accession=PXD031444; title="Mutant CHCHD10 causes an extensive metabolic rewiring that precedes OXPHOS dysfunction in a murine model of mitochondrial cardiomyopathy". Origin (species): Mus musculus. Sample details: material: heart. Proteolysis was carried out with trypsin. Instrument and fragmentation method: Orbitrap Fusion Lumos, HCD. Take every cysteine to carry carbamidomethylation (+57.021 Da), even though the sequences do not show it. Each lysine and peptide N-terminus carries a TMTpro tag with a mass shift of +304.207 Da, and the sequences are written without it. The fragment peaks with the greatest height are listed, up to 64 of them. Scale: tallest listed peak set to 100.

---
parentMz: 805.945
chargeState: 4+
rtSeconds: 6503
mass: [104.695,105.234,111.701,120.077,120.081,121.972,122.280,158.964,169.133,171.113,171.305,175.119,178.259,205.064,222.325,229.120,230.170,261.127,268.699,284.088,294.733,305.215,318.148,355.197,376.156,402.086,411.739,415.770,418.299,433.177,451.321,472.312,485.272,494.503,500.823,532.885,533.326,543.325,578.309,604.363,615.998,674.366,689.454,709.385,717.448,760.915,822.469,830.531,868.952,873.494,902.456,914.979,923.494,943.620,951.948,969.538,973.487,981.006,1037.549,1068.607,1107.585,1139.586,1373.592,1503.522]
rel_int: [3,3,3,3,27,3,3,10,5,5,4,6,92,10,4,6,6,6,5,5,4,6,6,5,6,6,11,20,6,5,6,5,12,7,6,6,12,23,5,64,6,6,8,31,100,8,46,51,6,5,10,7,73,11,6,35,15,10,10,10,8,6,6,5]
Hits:
1. DLAILLGM(ox)LDPVEKDANNMPVTAR, 0.98
Chemical formula: C128[13C]14H240N32[15N]4O43S2
Matched intensity: 53%
Bonds covered: 14 of 23
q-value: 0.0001
Protein: Peroxiredoxin-6 (Prdx6, Q6A0D0)
Location: 112-135
Protein's organism: Mus musculus
Marked peaks: int. LG at 171.11 | y1 at 175.12 | int. GM(ox) at 205.06 | int. LD at 229.12 | int. M(ox)L at 261.13 | cleaved tag at 305.22 | int. LGM(ox) at 318.15 | int. M(ox)LD at 376.16 | int. GM(ox)LD at 433.18 | b2 at 533.33 | y5 at 543.33 | b3 at 604.36 | y14+++ at 616.00 | y6 at 674.37 | a4 at 689.45 | b4 at 717.45 | y11++ at 760.92 | b5 at 830.53 | y8 at 902.46 | y14-NH3++ at 914.98 | y14++ at 923.49 | b6 at 943.62 | y9 at 973.49 | y15++ at 981.01 | y16++ at 1037.55 | y18-CH4SO++ at 1107.59 | y18++ at 1139.59